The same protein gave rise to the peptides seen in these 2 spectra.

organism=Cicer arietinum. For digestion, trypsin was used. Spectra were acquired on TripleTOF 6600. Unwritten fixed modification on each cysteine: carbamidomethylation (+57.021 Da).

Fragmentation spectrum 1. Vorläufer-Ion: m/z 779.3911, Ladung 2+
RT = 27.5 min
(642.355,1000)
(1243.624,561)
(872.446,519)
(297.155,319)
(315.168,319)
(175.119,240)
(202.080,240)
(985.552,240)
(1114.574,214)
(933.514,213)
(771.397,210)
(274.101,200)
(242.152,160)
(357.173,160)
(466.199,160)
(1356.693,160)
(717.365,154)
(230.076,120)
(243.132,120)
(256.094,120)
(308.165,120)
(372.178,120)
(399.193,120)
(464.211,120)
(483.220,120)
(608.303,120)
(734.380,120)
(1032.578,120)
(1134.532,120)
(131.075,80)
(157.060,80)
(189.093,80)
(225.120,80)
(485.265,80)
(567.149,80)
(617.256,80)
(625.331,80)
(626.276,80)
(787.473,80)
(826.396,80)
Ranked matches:
#1 NSIEEITEPQLER	99%
Peak labels:
175.119 y1
642.355 y5
771.397 y6
872.446 y7
1114.574 y9
1243.624 y10
1356.693 y11
202.080 b2
315.168 b3
625.331 y5-NH3
297.155 b3-H2O
242.152 int. QL
243.132 int. IE
372.178 int. IEE

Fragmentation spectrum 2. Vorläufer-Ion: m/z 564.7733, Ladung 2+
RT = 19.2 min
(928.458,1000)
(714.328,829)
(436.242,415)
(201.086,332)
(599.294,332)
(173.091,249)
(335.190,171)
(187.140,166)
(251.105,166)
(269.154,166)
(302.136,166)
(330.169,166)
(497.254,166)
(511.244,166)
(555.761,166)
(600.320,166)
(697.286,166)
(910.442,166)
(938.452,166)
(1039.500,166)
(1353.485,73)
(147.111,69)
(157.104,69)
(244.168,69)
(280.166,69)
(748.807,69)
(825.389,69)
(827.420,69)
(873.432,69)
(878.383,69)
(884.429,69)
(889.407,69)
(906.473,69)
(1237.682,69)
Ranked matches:
#1 AETLDYTSTK	99%
Peak labels:
147.111 y1
335.190 y3
436.242 y4
599.294 y5
714.328 y6
827.420 y7
928.458 y8
201.086 b2
302.136 b3
910.442 y8-H2O
1039.500 y9-H2O
173.091 a2
555.761 precursor-H2O²⁺

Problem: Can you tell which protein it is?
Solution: NADPH-dependent aldehyde reductase 1, chloroplastic-like (LOC101505375, A0A1S2YP40).

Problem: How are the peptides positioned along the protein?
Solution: NSIEEITEPQLER (141-153), AETLDYTSTK (192-201).

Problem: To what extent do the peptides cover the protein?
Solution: Covered residues: 23/293 (8%).